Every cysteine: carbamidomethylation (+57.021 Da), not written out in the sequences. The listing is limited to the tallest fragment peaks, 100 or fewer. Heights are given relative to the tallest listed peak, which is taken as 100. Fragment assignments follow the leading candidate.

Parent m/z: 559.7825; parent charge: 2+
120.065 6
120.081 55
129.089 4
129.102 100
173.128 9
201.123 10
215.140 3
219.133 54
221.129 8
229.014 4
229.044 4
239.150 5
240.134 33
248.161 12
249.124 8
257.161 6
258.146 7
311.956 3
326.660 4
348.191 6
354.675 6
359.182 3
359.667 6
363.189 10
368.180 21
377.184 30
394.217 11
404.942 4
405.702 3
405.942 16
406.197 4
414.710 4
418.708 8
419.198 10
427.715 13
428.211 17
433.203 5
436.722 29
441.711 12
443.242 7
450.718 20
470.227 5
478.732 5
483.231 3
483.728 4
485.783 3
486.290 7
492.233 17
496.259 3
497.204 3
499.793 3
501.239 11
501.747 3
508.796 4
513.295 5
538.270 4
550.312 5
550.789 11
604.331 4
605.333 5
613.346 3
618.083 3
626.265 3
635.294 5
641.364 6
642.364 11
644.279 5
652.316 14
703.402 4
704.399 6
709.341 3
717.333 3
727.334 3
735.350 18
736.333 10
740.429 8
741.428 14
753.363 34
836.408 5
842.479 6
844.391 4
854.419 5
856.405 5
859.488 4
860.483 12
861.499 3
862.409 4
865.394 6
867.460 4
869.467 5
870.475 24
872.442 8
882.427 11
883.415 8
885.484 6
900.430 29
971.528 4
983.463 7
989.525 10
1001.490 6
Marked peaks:
* 120.081 = imm. F
* 201.123 = y2-H2O
* 219.133 = y2
* 221.129 = int. TF-CO
* 239.150 = b2-H2O
* 240.134 = b2-NH3
* 249.124 = int. TF
* 257.161 = b2
* 326.660 = b6^2
* 348.191 = y3-H2O
* 368.180 = b7-H2O^2
* 377.184 = b7^2
* 394.217 = b3
* 441.711 = b8-H2O^2
* 450.718 = b8^2
* 492.233 = b9-H2O^2
* 501.239 = b9^2
* 538.270 = b5
* 635.294 = b6-NH3
* 652.316 = b6
* 735.350 = b7-H2O
* 736.333 = b7-NH3
* 753.363 = b7
* 844.391 = y8-H2O
* 862.409 = y8
* 882.427 = b8-H2O
* 883.415 = b8-NH3
* 900.430 = b8
* 983.463 = b9-H2O
* 1001.490 = b9
Call: KQHGSNTFTV (confident, 99%)
Modified residues: none
Formula: C48H75N15O16
Monoisotopic mass: 1117.5516 Da
Mass error: -1.0 ppm
Bonds covered: 7 of 9
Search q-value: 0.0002
From protein: Myc box-dependent-interacting protein 1 (BIN1, O00499)
Neutral mass: 1117.550 Da
Residues whose order the peaks leave open: K1-Q2, G4-S5
Probable second peptide in the scan: KEGVVGAVEKT (2+, m/z 558.82): y1 120.065, y2 248.161, b2 258.146, y6 604.331, b7 641.364, b8 740.429, y9 859.488, b9 869.467

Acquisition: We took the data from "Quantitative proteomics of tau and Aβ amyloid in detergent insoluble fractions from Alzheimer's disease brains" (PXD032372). Sample: Homo sapiens. Sample conditions: material: frontal cortex; clinical group: Alzheimer's disease. The proteins were cleaved with Lys-N. Which instrument and fragmentation? Orbitrap Eclipse and HCD.